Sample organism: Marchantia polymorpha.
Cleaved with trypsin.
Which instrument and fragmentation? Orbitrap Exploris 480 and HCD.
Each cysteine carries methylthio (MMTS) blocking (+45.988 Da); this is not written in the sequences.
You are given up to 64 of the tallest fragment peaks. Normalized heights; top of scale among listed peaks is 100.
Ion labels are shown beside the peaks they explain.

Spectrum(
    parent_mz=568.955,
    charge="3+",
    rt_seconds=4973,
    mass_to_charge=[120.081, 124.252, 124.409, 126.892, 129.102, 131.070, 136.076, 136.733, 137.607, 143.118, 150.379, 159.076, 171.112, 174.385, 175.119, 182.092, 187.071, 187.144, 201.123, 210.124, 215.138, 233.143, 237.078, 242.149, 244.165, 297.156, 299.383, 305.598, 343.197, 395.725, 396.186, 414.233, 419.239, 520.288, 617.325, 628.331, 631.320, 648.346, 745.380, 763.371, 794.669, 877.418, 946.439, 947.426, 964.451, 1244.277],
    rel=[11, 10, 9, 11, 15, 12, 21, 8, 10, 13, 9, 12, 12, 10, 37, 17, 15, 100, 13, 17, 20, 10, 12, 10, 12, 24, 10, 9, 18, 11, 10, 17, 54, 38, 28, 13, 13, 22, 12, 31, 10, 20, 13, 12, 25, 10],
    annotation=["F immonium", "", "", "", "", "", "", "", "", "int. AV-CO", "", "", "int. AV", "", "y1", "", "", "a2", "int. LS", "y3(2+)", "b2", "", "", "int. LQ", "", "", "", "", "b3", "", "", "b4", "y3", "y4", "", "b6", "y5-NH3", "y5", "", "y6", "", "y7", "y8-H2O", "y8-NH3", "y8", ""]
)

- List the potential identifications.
  TLQAVDLSNDQTPFR - high

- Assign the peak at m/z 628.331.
  Assignment for m/z 628.331: b6, i.e. the first 6 residues (TLQAVD), charge 1+.